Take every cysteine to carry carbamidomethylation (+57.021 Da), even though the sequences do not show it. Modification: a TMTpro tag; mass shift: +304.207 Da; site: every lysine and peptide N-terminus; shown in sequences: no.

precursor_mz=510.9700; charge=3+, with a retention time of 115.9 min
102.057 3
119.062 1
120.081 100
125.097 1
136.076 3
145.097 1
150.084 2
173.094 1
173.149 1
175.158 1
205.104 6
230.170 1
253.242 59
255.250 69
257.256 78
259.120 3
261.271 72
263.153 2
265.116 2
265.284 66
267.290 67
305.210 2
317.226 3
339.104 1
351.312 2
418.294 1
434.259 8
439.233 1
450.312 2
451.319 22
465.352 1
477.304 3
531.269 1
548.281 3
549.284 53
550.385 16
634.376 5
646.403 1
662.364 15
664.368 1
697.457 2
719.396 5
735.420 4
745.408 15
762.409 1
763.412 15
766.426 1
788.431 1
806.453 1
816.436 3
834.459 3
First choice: EDLTAFVK (firm, 99%)
Chemical formula: C58[13C]14H117N11[15N]4O20
Theoretical neutral mass: 1529.8950 Da
Share of listed intensity explained: 36%
Bonds covered: 7 of 7
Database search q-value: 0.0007
Neutral mass: 1529.888 Da
Fragment ions: 120.081 = Imm-F, 434.259 = b1, 451.319 = y1, 531.269 = b2-H2O, 549.284 = b2, 550.385 = y2, 634.376 = a3, 662.364 = b3, 697.457 = y3, 735.420 = a4, 745.408 = b4-H2O, 763.412 = b4, 806.453 = a5, 816.436 = b5-H2O, 834.459 = b5

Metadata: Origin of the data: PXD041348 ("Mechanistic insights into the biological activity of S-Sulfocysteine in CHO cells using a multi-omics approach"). Sample: Cricetulus griseus. Conditions of this sample: run type: fraction series; strain: CHO-K1 GS; material: cells; extract: tryptic peptides, high pH reversed-phase fraction; fraction: fraction 3. The peptides result from digestion with trypsin. MS instrument: timsTOF Pro.